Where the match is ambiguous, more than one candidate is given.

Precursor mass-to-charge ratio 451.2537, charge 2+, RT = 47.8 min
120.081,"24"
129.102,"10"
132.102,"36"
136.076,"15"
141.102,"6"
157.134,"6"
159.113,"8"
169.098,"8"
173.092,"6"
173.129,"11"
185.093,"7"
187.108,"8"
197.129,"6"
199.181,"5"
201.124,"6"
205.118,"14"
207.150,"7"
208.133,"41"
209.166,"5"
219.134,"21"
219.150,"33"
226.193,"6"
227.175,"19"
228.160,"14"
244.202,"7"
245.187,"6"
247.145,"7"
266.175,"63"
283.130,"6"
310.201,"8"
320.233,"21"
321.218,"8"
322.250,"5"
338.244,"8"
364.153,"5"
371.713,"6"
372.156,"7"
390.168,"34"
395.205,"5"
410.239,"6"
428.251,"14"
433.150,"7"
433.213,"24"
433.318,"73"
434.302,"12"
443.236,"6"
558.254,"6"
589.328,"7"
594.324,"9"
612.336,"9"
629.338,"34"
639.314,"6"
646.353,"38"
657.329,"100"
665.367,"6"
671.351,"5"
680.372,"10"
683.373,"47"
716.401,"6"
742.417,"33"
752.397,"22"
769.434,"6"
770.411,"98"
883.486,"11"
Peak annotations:
y_1 132.102
b_2-17 169.098
y_2-18 201.124
y_2 219.134
b_4-18 410.239
b_4 428.251
b_6-18 594.324
b_6 612.336
b_7-18 665.367
b_7 683.373
b_8-18 752.397
b_8 770.411
Likeliest peptide: KGIEPSASL (99%)
Formula: C39H68N10O14
Monoisotopic mass: 900.4916 Da
Matched intensity: 25%
Bond coverage: 4 of 8
Neutral mass: 900.493 Da

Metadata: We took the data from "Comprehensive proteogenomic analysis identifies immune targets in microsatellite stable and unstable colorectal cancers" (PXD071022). Biological source: Homo sapiens. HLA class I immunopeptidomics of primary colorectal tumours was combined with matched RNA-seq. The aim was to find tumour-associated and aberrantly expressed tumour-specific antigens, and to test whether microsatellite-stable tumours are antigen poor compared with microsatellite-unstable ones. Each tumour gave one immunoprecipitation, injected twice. The sample: material: primary tumor tissue (colon); clinical group: colorectal adenocarcinoma; extract: HLA class I peptides (W6/32 immunoprecipitation). The peptides went into the measurement without being digested by a protease. Measurements were performed with Orbitrap Ascend as the instrument.